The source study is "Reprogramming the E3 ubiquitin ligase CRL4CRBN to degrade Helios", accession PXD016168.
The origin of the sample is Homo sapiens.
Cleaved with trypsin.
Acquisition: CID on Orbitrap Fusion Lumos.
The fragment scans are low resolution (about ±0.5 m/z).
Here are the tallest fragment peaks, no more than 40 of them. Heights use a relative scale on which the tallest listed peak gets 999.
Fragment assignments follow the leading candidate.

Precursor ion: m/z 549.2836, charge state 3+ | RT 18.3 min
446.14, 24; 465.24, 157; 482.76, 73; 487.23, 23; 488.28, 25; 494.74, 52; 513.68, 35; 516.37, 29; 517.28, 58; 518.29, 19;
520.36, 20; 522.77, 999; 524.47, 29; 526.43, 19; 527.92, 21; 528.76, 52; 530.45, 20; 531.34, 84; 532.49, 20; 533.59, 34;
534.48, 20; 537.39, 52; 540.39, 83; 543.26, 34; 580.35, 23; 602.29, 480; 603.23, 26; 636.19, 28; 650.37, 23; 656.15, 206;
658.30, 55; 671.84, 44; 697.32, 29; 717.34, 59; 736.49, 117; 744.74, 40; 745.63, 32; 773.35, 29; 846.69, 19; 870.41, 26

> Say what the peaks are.
488.28 y4; 658.30 y6 +GL; 773.35 y7 +D; 465.24 y8^2 +R; 522.77 y9^2 +D; 487.23 b2 +[TMT6plex]-QE; 602.29 b3 +D; 717.34 b4 +D; 494.74 b6^2 +RD; 671.84 b10^2; 736.49 b11^2 +E; 603.23 b3 M+1

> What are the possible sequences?
1. [TMT6plex]-QEDDRDGLLAER (confidence 99%)